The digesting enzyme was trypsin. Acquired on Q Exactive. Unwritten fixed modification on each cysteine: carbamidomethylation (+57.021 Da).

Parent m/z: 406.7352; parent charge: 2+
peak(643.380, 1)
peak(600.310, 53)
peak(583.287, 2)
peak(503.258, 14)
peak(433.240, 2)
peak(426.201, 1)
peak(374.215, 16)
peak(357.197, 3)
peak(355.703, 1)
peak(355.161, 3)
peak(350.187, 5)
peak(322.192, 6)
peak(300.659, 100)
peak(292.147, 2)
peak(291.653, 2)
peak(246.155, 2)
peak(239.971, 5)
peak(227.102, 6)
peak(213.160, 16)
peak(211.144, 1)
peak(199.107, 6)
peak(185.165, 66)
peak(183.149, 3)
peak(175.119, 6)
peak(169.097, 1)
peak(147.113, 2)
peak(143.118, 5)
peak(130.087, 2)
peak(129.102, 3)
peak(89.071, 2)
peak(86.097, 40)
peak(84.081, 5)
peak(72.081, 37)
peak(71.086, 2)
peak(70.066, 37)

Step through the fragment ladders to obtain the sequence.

The 2+ precursor at m/z 406.7352 corresponds to a neutral mass of 811.456 Da.

y ions in order from the C-terminus, measured from water plus a proton (19.018):
y1 175.119: +156.101 = R
y2 246.155: +71.036 = A
y3 374.215: +128.060 = Q
y4 503.258: +129.043 = E
y5 600.310: +97.052 = P
End of the y ladder to MH+: 212.15 = a mass that would fit L/I + V

So far the sequence reads [gap 212.15]PEQAR, with masses in place of the unread parts.

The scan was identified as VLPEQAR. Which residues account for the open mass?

212.15 = VL (calculated 212.152)
Whole peptide: calculated 811.455 Da, measured 811.456.

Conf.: firm
Annotation:
70.07: immonium P
72.08: immonium V
86.10: immonium L/I
175.12: y1
183.15: LP-28 internal
185.17: a2
199.11: PE-28 internal
211.14: LP internal
213.16: b2
227.10: PE internal
246.16: y2
291.65: y5-18^2
292.15: y5-17^2
300.66: y5^2
355.16: PEQ internal
357.20: y6^2
374.22: y3
426.20: PEQA internal
503.26: y4
583.29: y5-17
600.31: y5